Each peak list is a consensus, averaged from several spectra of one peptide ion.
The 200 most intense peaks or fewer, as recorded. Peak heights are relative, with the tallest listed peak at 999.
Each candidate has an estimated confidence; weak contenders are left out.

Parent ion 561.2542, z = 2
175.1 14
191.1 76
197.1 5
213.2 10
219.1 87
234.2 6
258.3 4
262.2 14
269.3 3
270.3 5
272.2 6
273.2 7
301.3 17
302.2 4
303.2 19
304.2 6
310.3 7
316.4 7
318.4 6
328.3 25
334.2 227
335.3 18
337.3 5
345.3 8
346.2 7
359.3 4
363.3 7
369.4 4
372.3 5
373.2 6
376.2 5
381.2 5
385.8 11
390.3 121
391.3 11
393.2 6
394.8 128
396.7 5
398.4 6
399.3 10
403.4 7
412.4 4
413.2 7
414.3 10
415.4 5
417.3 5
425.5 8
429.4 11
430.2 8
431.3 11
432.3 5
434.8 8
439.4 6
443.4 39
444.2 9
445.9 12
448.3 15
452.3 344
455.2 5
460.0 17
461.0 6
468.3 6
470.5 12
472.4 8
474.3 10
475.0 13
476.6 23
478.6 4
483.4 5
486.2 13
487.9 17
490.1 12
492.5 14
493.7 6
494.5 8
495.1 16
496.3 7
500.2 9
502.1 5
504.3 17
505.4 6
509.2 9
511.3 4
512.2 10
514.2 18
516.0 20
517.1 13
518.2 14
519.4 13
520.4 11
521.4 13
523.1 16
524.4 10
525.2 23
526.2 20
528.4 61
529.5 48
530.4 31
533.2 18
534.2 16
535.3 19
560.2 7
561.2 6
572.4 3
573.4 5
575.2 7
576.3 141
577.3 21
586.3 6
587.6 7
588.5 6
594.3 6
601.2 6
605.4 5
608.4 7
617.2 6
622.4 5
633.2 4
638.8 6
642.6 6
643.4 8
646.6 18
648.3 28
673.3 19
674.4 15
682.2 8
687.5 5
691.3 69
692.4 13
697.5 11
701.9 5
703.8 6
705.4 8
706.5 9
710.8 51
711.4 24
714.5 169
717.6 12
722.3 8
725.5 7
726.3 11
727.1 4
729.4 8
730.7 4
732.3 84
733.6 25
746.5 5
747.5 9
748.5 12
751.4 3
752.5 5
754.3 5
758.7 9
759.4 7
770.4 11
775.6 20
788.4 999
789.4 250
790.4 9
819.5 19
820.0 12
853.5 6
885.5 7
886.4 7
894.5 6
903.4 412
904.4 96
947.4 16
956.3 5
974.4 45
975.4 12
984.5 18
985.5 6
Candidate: FADPDWSQR
Reliability: 99%
Modified residues: none
Monoisotopic mass: 1120.4938 Da
Explained intensity: 64%
Residues whose order the peaks leave open: S7-R9
Annotated peaks:
mz,ion
390.3,y3
576.3,y4
691.3,y5
788.4,y6
394.8,y6++
903.4,y7
452.3,y7++
974.4,y8
219.1,b2
334.2,b3
732.3,b6
443.4,y7-H2O++
191.1,a2
391.3,y3 iso1
577.3,y4 iso1
692.4,y5 iso1
789.4,y6 iso1
904.4,y7 iso1
975.4,y8 iso1

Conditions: Species sampled: Escherichia coli. Acquired with CID fragmentation. Low-resolution MS/MS; allow 0.5 m/z on fragment masses.